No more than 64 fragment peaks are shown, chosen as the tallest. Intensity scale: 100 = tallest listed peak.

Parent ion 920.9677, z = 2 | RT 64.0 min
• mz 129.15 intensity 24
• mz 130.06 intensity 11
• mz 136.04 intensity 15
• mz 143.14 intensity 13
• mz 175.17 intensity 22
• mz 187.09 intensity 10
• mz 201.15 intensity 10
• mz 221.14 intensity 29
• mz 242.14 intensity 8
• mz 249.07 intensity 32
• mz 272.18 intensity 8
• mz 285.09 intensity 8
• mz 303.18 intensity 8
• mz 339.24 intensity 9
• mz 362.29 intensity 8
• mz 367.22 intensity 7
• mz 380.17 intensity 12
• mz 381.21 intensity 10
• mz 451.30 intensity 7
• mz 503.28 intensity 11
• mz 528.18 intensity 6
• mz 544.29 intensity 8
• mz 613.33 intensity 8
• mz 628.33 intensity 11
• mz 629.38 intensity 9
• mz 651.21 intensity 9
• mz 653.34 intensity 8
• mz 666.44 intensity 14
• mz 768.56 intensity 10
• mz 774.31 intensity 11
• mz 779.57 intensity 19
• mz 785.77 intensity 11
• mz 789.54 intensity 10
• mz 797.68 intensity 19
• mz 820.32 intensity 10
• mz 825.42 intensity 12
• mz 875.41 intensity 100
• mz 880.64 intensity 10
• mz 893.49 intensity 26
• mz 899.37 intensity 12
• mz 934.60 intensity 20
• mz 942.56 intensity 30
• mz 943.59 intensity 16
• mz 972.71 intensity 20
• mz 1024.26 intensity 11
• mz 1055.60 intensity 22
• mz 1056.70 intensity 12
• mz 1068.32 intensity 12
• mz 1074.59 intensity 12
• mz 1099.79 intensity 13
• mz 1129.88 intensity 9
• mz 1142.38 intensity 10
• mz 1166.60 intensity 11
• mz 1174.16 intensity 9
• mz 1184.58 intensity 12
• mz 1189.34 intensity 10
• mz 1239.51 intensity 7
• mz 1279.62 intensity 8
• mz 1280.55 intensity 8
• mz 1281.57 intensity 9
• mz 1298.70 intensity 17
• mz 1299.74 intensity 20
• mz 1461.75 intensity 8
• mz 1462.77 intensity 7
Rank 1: TFMYNELYIYSIRK
Posterior probability: 99%
Could also be: none in contention
Monoisotopic mass: 1839.9229 Da
Precursor mass error: -1.1 ppm
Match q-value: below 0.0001
Protein match: Kelch domain-containing protein 4 (Klhdc4, Q921I2)
Residues: 91-104
Organism: Mus musculus
Order not shown by the fragments: T1-F2, S11-I12, R13-K14
Labelled peaks: 303.18 = y2; 503.28 = y4; 666.44 = y5; 779.57 = y6; 942.56 = y7; 1055.60 = y8; 528.18 = y8^2; 1184.58 = y9; 1298.70 = y10; 1461.75 = y11; 249.07 = b2; 380.17 = b3; 899.37 = b7; 129.15 = y1-H2O; 285.09 = y2-H2O; 1166.60 = y9-H2O; 1280.55 = y10-H2O; 362.29 = b3-H2O; 221.14 = a2; 136.04 = imm Y; 943.59 = y7+i; 1056.70 = y8+i; 1462.77 = y11+i

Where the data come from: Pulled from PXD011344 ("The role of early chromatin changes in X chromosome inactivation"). The sample material stems from Mus musculus. Recorded for this sample: strain: TX1072 female embryonic stem cell line or derived clone; material: embryonic stem cell nuclear extract; extract: anti-FLAG immunoprecipitation, on-bead digest. The protein sample was treated with trypsin for digestion. Which instrument and fragmentation? Orbitrap Fusion and HCD. Low-resolution MS/MS; allow 0.5 m/z on fragment masses.